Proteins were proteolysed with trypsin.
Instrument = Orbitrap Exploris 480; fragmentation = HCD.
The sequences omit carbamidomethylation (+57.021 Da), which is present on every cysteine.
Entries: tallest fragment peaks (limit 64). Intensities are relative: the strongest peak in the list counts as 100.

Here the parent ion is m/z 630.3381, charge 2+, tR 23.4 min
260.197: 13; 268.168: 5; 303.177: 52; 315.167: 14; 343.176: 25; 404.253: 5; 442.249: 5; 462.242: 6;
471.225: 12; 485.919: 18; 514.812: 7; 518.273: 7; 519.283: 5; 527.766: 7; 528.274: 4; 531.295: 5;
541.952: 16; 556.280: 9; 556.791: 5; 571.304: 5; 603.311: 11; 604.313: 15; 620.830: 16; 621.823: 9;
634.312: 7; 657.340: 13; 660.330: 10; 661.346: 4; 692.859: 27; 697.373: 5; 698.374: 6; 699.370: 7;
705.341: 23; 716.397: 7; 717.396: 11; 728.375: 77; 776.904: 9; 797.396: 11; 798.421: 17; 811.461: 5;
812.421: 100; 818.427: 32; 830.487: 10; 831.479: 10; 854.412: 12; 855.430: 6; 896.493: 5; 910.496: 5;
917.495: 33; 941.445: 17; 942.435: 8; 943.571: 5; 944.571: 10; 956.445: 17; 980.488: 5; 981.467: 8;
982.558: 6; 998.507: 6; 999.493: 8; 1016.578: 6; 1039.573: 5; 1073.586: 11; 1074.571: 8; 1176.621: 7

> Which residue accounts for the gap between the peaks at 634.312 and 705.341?
Observed 71.029, residue mass 71.037, matched to alanine (A).

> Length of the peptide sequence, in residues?
12 amino acid residues.

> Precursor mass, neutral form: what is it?
1258.662 Da = 2 × (m/z − 1.00728).

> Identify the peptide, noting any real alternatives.
WGVVIADDSVAK (confident)

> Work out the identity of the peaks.
343.176: b3+ | 404.253: y4+ | 442.249: b4+ | 519.283: y5+ | 621.823: precursor-NH3++ | 634.312: y6+ | 705.341: y7+ | 818.427: y8+ | 917.495: y9+ | 1016.578: y10+ | 1073.586: y11+

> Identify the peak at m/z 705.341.
The ion at m/z 705.341 is y7+, corresponding to the last 7 residues (ADDSVAK), charge 1+.

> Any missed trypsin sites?
Missed cleavages: none.